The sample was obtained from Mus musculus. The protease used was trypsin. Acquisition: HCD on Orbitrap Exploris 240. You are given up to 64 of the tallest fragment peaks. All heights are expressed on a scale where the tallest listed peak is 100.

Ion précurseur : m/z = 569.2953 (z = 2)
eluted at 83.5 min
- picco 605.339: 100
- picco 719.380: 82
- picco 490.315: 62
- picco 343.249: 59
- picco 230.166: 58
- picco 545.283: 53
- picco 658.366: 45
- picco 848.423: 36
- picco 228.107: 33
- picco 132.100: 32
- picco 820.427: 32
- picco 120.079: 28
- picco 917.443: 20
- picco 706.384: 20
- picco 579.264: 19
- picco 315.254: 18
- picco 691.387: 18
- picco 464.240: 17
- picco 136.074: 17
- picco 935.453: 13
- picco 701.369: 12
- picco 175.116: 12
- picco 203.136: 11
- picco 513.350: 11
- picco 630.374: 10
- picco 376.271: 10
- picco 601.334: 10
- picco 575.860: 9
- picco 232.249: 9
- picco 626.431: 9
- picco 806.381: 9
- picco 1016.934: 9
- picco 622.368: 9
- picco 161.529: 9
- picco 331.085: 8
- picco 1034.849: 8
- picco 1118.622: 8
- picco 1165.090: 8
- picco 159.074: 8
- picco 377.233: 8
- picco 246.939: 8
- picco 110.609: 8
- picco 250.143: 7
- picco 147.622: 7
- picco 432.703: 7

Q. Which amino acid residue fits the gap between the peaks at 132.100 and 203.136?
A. A gap of 71.036 fits alanine (A), residue mass 71.037.

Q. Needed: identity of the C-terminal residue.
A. Leucine or isoleucine (L/I).

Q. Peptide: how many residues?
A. Its length is 8 residues.

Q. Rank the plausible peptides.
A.
1. [+229.1629]-IFDNESAI: high, 99%

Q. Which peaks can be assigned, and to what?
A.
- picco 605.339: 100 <b3>
- picco 719.380: 82 <b4>
- picco 490.315: 62 <b2>
- picco 343.249: 59 <b1>
- picco 230.166: 58 <cleaved tag>
- picco 545.283: 53 <n/a>
- picco 658.366: 45 <n/a>
- picco 848.423: 36 <b5>
- picco 228.107: 33 <n/a>
- picco 132.100: 32 <y1>
- picco 820.427: 32 <a5>
- picco 120.079: 28 <Imm-F>
- picco 917.443: 20 <b6-18>
- picco 706.384: 20 <n/a>
- picco 579.264: 19 <n/a>
- picco 315.254: 18 <a1>
- picco 691.387: 18 <a4>
- picco 464.240: 17 <n/a>
- picco 136.074: 17 <n/a>
- picco 935.453: 13 <b6>
- picco 701.369: 12 <b4-18>
- picco 175.116: 12 <n/a>
- picco 203.136: 11 <y2>
- picco 513.350: 11 <n/a>
- picco 630.374: 10 <n/a>
- picco 376.271: 10 <n/a>
- picco 601.334: 10 <n/a>
- picco 575.860: 9 <n/a>
- picco 232.249: 9 <n/a>
- picco 626.431: 9 <n/a>
- picco 806.381: 9 <n/a>
- picco 1016.934: 9 <n/a>
- picco 622.368: 9 <n/a>
- picco 161.529: 9 <n/a>
- picco 331.085: 8 <n/a>
- picco 1034.849: 8 <n/a>
- picco 1118.622: 8 <n/a>
- picco 1165.090: 8 <n/a>
- picco 159.074: 8 <int SA>
- picco 377.233: 8 <n/a>
- picco 246.939: 8 <n/a>
- picco 110.609: 8 <n/a>
- picco 250.143: 7 <n/a>
- picco 147.622: 7 <n/a>
- picco 432.703: 7 <n/a>

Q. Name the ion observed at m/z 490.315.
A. The ion b2 gives the peak at m/z 490.315; it corresponds to the first 2 residues (IF), charge 1+.

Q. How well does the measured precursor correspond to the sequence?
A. Error -13.7 ppm vs. calculated m/z 569.3031.

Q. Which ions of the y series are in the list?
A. y1 and y2.